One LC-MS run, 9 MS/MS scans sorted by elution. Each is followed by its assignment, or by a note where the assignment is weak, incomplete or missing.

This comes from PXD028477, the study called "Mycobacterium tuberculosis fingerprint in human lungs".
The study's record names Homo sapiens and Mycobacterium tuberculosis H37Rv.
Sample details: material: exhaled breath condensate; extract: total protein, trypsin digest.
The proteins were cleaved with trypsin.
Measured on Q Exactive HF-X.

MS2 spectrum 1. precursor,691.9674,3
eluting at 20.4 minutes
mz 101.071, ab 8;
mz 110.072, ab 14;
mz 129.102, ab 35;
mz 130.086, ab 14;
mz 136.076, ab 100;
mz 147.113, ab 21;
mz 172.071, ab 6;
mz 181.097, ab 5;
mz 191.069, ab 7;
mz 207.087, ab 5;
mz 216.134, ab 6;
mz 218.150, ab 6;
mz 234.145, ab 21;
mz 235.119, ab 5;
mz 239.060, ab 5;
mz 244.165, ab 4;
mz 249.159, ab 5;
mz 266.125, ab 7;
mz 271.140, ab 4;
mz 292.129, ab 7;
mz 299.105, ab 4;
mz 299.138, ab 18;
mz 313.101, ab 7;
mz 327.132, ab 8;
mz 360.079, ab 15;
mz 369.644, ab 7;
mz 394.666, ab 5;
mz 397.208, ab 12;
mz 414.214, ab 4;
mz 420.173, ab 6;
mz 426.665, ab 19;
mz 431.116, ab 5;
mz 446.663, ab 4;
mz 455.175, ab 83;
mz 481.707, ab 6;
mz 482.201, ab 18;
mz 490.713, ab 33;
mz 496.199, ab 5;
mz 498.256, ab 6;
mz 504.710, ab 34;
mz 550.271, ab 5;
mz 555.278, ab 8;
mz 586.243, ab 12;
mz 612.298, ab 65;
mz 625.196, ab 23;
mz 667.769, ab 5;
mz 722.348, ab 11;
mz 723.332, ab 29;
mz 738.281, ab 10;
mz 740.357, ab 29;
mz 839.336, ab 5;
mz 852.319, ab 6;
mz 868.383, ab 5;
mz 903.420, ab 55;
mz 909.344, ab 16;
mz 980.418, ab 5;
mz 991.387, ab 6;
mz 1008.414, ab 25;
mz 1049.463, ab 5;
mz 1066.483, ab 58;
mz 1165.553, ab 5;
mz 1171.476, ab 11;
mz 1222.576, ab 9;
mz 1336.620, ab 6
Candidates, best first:
1) C(cys)HAGHLNGVYYQGGTYSK	0.85
Mods: cysteinylation on C1
Bonds covered: 15 of 17
Protein's organism: Homo sapiens
Fragment annotation: {"147.113": "y1 +K", "234.145": "y2 +S", "397.208": "y3 +Y", "498.256": "y4 +T", "555.278": "y5 +G", "612.298": "y6 +G", "740.357": "y7 +Q", "903.420": "y8 +Y", "1066.483": "y9 +Y", "1165.553": "y10 +V", "1222.576": "y11 +G", "1336.620": "y12 +N", "360.079": "b2 +C(cys)H", "431.116": "b3 +A", "625.196": "b5 +GH", "313.101": "b5^2+", "738.281": "b6 +L", "369.644": "b6^2+", "852.319": "b7 +N", "426.665": "b7^2+", "909.344": "b8 +G", "455.175": "b8^2+", "1008.414": "b9 +V", "504.710": "b9^2+", "1171.476": "b10 +Y", "586.243": "b10^2+", "667.769": "b11^2+ +Y", "129.102": "y1-H2O", "130.086": "y1-NH3", "216.134": "y2-H2O", "722.348": "y7-H2O", "723.332": "y7-NH3", "1049.463": "y9-NH3", "446.663": "b8-NH3^2+", "991.387": "b9-NH3", "496.199": "b9-NH3^2+", "980.418": "a9", "172.071": "int. NG", "266.125": "int. HAG", "271.140": "int. NGV", "292.129": "int. YQ", "299.138": "int. YY-CO", "327.132": "int. YY", "101.071": "imm. Q", "110.072": "imm. H", "136.076": "imm. Y"}

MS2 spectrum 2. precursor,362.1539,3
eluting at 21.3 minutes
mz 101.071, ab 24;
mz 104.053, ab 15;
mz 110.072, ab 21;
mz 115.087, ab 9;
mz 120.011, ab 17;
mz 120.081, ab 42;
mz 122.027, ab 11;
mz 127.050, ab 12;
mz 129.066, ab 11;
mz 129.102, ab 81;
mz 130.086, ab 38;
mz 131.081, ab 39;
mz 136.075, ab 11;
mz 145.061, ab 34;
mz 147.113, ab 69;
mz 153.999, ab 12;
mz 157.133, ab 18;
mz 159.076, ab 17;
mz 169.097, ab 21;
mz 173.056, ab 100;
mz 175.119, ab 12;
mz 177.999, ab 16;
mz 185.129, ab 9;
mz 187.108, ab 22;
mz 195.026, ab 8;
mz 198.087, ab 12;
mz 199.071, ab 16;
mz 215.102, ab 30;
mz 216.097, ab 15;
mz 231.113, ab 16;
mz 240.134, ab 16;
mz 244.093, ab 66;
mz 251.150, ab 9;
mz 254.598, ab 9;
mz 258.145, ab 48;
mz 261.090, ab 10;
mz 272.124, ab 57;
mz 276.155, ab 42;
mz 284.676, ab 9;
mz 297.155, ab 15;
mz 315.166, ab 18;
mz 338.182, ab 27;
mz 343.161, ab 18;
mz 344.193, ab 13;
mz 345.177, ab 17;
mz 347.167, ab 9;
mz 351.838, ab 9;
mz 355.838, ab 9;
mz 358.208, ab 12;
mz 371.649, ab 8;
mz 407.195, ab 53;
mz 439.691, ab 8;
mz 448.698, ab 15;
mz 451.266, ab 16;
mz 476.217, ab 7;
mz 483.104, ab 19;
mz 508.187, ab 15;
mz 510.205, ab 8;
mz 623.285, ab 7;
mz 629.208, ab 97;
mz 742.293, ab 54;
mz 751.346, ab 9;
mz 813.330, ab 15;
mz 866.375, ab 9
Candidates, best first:
1) VDGALC(cys)MEK	0.90
Mods: cysteinylation on C6
Bonds covered: 7 of 8
Protein's organism: Homo sapiens
Fragment annotation: {"147.113": "y1 +K", "276.155": "y2 +E", "407.195": "y3 +M", "629.208": "y4 +C(cys)", "742.293": "y5 +L", "371.649": "y5^2+", "813.330": "y6 +A", "215.102": "b2 +VD", "272.124": "b3 +G", "343.161": "b4 +A", "129.102": "y1-H2O", "130.086": "y1-NH3", "258.145": "y2-H2O", "187.108": "a2", "315.166": "a4", "244.093": "int. DGA", "483.104": "int. C(cys)ME", "104.053": "imm. M"}

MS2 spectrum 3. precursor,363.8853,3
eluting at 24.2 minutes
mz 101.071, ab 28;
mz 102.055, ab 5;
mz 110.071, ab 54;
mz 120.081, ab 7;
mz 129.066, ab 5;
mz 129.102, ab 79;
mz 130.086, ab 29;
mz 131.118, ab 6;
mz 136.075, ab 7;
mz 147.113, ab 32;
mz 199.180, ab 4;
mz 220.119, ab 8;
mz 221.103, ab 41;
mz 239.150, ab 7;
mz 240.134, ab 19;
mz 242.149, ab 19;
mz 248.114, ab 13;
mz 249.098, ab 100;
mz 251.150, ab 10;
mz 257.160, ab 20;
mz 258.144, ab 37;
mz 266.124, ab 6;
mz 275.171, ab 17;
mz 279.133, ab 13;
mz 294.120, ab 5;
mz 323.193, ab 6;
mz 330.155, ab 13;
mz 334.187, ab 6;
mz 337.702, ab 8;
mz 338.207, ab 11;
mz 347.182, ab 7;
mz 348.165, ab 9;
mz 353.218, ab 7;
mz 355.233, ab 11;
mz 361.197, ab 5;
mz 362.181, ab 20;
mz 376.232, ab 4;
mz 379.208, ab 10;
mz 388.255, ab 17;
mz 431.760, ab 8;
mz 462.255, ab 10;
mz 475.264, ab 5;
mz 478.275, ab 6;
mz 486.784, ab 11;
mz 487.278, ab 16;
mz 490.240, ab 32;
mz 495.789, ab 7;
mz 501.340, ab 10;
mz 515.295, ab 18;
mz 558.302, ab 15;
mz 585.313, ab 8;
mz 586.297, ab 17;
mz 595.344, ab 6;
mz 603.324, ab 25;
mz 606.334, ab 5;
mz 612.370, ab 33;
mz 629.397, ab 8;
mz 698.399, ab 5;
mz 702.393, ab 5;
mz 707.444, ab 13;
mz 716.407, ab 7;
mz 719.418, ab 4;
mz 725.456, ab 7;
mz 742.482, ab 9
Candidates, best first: not identified

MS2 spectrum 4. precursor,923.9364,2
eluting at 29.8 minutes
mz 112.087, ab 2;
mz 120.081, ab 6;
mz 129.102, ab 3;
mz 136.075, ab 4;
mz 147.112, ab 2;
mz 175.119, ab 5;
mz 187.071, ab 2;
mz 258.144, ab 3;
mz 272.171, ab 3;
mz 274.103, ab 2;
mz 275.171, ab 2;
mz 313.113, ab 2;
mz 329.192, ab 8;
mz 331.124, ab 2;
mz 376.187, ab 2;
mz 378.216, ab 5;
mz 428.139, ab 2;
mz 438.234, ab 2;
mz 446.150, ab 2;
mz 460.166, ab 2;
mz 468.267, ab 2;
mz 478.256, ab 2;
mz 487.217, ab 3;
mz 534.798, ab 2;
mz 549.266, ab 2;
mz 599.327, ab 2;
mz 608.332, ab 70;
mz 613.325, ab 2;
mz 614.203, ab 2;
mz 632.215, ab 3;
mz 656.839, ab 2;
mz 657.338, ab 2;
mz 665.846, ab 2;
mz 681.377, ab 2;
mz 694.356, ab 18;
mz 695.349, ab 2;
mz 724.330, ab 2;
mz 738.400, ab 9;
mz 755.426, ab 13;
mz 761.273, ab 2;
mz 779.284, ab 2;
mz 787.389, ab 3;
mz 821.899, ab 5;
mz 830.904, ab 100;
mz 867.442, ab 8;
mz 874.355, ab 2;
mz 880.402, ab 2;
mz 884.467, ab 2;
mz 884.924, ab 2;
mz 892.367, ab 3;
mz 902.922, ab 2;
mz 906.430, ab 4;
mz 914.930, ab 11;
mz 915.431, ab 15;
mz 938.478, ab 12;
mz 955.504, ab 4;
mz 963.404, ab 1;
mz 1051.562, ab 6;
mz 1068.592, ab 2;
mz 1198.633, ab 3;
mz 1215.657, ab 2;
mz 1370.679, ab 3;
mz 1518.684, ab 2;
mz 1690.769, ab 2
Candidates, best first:
1) ADSGEGDFLAEGGGVRGPR	0.99
Mods: none
Bonds covered: 13 of 18
Protein's organism: Homo sapiens
Fragment annotation: {"175.119": "y1 +R", "272.171": "y2 +P", "329.192": "y3 +G", "755.426": "y8", "884.467": "y9 +E", "955.504": "y10 +A", "478.256": "y10^2+", "1068.592": "y11 +L", "534.798": "y11^2+", "1215.657": "y12 +F", "608.332": "y12^2+", "665.846": "y13^2+ +D", "694.356": "y14^2+ +G", "787.389": "y16^2+ +GE", "830.904": "y17^2+ +S", "187.071": "b2 +AD", "274.103": "b3 +S", "331.124": "b4 +G", "460.166": "b5 +E", "632.215": "b7 +GD", "779.284": "b8 +F", "892.367": "b9 +L", "963.404": "b10 +A", "1518.684": "b16", "468.267": "y4-NH3", "681.377": "y7-NH3", "738.400": "y8-NH3", "867.442": "y9-NH3", "938.478": "y10-NH3", "1051.562": "y11-NH3", "1198.633": "y12-NH3", "599.327": "y12-H2O^2+", "656.839": "y13-H2O^2+", "657.338": "y13-NH3^2+", "1370.679": "y14-NH3", "821.899": "y17-H2O^2+", "313.113": "b4-H2O", "614.203": "b7-H2O", "761.273": "b8-H2O", "874.355": "b9-H2O", "914.930": "prec-H2O^2+", "915.431": "prec-NH3^2+", "376.187": "int. DFL", "112.087": "imm. R-NH3", "120.081": "imm. F"}

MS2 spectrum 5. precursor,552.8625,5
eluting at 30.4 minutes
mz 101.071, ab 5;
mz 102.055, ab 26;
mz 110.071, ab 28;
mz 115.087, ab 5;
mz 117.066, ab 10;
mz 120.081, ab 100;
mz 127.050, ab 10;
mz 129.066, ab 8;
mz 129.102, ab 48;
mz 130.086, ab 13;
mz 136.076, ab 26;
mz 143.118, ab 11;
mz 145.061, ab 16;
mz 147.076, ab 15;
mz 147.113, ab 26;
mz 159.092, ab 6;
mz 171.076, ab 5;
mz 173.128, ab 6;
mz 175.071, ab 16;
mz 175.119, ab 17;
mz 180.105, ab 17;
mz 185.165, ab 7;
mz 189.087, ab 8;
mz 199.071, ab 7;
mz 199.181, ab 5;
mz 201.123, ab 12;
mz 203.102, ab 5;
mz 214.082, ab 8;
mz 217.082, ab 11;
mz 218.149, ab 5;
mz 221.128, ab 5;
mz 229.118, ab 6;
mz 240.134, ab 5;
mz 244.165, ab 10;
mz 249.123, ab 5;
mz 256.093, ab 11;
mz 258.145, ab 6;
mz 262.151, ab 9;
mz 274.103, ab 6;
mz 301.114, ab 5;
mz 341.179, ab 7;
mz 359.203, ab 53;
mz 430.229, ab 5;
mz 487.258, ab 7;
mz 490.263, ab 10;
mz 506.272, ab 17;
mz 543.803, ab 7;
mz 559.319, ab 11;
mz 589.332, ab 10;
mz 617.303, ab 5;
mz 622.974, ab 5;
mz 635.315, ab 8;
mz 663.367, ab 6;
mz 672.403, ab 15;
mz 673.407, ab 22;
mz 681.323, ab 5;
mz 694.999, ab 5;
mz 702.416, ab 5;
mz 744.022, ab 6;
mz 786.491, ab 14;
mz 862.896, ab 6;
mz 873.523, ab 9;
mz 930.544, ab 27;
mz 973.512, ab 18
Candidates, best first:
1) GSESGIFTN(deam)TKESSSHHPGIAEFPSR	0.65
2) GSESGIFTNTKESSSHHPGIAEFPSR as its M+1 isotope	0.05
Fragment annotation, assuming the first: {"175.119": "y1 +R", "262.151": "y2 +S", "359.203": "y3 +P", "180.105": "y3^2+", "506.272": "y4 +F", "635.315": "y5 +E", "973.512": "y9", "487.258": "y9^2+", "622.974": "y17^3+", "694.999": "y19^3+ +TN(deam)", "744.022": "y20^3+ +F", "145.061": "b2 +GS", "274.103": "b3 +E", "617.303": "y5-H2O", "127.050": "b2-H2O", "256.093": "b3-H2O", "117.066": "a2", "147.076": "int. SS-CO", "175.071": "int. SS", "189.087": "int. SE-CO", "199.071": "int. SE-H2O", "217.082": "int. SE", "221.128": "int. FT-CO", "240.134": "int. KE-H2O", "249.123": "int. FT", "258.145": "int. KE", "102.055": "imm. E", "110.071": "imm. H", "120.081": "imm. F"}

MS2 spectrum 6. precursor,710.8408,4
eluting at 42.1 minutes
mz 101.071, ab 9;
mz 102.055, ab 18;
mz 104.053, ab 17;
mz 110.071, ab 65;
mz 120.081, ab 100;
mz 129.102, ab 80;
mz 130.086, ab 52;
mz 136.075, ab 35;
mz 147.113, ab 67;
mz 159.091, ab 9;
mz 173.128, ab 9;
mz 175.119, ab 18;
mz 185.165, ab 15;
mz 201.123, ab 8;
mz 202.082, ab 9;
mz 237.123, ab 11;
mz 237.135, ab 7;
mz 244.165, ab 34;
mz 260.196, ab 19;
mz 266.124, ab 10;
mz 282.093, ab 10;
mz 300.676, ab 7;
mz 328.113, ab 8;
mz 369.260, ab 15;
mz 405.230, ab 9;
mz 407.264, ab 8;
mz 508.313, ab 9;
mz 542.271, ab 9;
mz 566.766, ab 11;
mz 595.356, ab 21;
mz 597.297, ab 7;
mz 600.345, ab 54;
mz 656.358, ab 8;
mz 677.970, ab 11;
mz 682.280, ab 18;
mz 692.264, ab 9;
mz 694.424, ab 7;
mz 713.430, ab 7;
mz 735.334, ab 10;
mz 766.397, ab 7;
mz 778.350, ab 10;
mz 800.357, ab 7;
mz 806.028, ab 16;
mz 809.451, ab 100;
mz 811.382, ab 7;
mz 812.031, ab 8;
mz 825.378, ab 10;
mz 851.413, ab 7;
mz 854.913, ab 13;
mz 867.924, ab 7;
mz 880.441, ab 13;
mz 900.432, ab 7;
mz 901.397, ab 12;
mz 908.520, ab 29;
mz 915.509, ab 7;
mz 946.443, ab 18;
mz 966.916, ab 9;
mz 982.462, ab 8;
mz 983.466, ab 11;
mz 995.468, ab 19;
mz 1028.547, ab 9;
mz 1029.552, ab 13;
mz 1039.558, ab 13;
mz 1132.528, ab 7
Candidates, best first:
1) LVRPEVDVMC(cys)TAFHDNEETFLKK	0.30
Fragment annotation: {"147.113": "y1 +K", "901.397": "y14^2+", "966.916": "y15^2+ +M", "677.970": "y16^3+ +V", "369.260": "b3 +LVR", "595.356": "b5 +PE", "694.424": "b6 +V", "809.451": "b7 +D", "405.230": "b7^2+", "908.520": "b8 +V", "1039.558": "b9 +M", "129.102": "y1-H2O", "130.086": "y1-NH3", "185.165": "a2", "102.055": "imm. E", "104.053": "imm. M", "110.071": "imm. H", "120.081": "imm. F"}

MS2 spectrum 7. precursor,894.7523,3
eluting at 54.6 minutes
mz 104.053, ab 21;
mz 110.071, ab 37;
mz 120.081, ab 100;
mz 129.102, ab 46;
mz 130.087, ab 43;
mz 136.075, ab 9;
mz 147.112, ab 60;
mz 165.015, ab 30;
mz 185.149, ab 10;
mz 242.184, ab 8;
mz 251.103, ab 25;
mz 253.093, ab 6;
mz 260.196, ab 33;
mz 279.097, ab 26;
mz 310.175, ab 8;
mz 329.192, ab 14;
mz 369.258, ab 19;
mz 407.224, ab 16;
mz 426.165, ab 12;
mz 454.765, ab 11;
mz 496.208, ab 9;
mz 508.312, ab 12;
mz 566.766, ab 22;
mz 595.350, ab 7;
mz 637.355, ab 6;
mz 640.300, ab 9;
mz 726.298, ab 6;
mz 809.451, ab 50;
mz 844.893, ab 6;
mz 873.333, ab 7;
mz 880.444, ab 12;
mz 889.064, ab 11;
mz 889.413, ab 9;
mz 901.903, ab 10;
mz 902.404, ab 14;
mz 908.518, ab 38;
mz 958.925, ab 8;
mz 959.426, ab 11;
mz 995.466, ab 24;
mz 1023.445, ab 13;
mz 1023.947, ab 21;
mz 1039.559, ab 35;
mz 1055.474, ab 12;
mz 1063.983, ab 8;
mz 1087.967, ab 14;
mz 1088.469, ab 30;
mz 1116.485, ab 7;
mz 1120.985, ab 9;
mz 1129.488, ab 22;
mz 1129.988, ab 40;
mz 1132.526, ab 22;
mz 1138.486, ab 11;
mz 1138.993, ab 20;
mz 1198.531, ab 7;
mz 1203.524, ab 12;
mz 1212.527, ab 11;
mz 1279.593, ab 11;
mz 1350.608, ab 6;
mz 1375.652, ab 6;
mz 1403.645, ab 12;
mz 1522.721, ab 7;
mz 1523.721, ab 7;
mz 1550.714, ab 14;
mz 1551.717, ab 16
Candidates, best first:
1) LVRPEVDVM(diox)C(cam)TAFHDNEETFLK	0.50
Fragment annotation: {"147.112": "y1 +K", "260.196": "y2 +L", "508.312": "y4 +TF", "637.355": "y5 +E", "880.444": "y7 +NE", "995.466": "y8 +D", "1132.526": "y9 +H", "566.766": "y9^2+", "1279.593": "y10 +F", "640.300": "y10^2+", "1350.608": "y11 +A", "369.258": "b3 +LVR", "595.350": "b5 +PE", "809.451": "b7 +VD", "908.518": "b8 +V", "454.765": "b8^2+", "1403.645": "b12", "1550.714": "b13 +F", "901.903": "b15^2+ +HD", "958.925": "b16^2+ +N", "1023.445": "b17^2+ +E", "1087.967": "b18^2+ +E", "1138.486": "b19^2+ +T", "129.102": "y1-H2O", "130.087": "y1-NH3", "242.184": "y2-H2O", "310.175": "y5-H2O^2+", "1129.488": "b19-H2O^2+", "1129.988": "b19-NH3^2+", "1203.524": "b20-NH3^2+", "889.064": "prec-NH3^3+", "253.093": "int. HD", "104.053": "imm. M", "110.071": "imm. H", "120.081": "imm. F", "902.404": "b15^2+ isotope", "959.426": "b16^2+ isotope", "1023.947": "b17^2+ isotope", "1088.469": "b18^2+ isotope", "1138.993": "b19^2+ isotope", "1551.717": "b13 isotope"}

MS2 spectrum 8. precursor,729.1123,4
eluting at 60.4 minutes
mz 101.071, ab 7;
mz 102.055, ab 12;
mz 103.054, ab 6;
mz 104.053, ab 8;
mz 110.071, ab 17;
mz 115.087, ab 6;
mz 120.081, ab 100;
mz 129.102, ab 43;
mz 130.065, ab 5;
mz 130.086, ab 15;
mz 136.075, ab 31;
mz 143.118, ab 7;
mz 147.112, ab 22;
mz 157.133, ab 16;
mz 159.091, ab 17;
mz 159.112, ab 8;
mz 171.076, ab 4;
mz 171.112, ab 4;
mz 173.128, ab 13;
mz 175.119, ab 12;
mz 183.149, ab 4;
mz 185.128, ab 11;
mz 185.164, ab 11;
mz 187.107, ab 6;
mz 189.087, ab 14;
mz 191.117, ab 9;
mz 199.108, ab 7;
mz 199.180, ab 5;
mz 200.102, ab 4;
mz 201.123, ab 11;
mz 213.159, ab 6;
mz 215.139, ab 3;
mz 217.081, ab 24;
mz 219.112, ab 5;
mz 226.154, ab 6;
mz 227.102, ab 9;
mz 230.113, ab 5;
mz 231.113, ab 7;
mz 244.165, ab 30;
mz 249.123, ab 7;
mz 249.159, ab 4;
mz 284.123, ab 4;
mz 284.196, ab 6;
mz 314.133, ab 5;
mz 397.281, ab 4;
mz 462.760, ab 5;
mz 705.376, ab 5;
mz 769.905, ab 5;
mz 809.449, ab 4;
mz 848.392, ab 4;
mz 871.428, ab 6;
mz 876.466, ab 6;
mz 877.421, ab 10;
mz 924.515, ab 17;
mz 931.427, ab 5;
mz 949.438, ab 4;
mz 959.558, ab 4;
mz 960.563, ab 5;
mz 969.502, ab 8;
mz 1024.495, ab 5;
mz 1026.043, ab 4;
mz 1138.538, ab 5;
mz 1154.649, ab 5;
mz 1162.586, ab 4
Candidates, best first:
1) SEFPESWLWNVEDLKEPPKN(-nh3)GISTK	0.35
Fragment annotation: {"147.112": "y1 +K", "924.515": "y9", "462.760": "y9^2+", "705.376": "y13^2+", "769.905": "y14^2+ +E", "876.466": "y16^2+ +NV", "969.502": "y17^2+ +W", "1026.043": "y18^2+ +L", "1162.586": "y20^2+ +SW", "217.081": "b2 +SE", "129.102": "y1-H2O", "130.086": "y1-NH3", "809.449": "y8-H2O", "189.087": "a2", "314.133": "int. PES", "102.055": "imm. E", "120.081": "imm. F", "159.091": "imm. W"}

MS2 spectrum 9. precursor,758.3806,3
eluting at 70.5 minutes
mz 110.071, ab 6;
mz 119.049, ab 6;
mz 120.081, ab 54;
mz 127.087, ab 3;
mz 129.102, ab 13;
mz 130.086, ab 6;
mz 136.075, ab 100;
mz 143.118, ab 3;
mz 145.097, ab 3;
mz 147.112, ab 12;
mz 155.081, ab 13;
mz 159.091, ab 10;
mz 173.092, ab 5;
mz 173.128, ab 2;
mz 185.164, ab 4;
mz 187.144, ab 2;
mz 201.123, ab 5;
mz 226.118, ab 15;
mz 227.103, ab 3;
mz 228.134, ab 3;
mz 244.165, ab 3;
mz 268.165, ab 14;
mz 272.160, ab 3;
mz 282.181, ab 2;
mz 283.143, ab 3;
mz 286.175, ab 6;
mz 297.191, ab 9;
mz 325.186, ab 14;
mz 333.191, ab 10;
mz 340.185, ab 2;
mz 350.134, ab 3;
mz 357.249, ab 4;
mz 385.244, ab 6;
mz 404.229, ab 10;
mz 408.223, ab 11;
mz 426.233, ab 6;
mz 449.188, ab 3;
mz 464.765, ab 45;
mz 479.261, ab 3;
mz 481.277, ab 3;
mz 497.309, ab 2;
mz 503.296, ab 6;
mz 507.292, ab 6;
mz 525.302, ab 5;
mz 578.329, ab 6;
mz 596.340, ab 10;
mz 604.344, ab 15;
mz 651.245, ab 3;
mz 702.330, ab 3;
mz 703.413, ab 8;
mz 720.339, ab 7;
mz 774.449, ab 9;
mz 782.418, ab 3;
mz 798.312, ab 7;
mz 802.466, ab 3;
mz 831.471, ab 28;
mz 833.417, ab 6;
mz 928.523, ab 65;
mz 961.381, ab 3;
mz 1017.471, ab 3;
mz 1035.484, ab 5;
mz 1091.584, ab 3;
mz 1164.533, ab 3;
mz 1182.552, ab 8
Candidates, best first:
1) ATLVC(cys)LISDFYPGAVTVAWK	0.90
Mods: cysteinylation on C5
Bonds covered: 16 of 19
Fragment annotation: {"147.112": "y1 +K", "333.191": "y2 +W", "404.229": "y3 +A", "503.296": "y4 +V", "604.344": "y5 +T", "703.413": "y6 +V", "774.449": "y7 +A", "831.471": "y8 +G", "928.523": "y9 +P", "464.765": "y9^2+", "1091.584": "y10 +Y", "173.092": "b2 +AT", "286.175": "b3 +L", "385.244": "b4 +V", "720.339": "b6 +C(cys)L", "833.417": "b7 +I", "1035.484": "b9 +SD", "1182.552": "b10 +F", "129.102": "y1-H2O", "130.086": "y1-NH3", "155.081": "b2-H2O", "268.165": "b3-H2O", "702.330": "b6-H2O", "1017.471": "b9-H2O", "1164.533": "b10-H2O", "145.097": "a2", "357.249": "a4", "173.128": "int. IS-CO", "201.123": "int. IS", "226.118": "int. PGA", "228.134": "int. GAV", "272.160": "int. AVT", "325.186": "int. PGAV", "350.134": "int. SDF", "426.233": "int. PGAVT", "449.188": "int. C(cys)LI", "525.302": "int. PGAVTV", "120.081": "imm. F", "136.075": "imm. Y", "159.091": "imm. W"}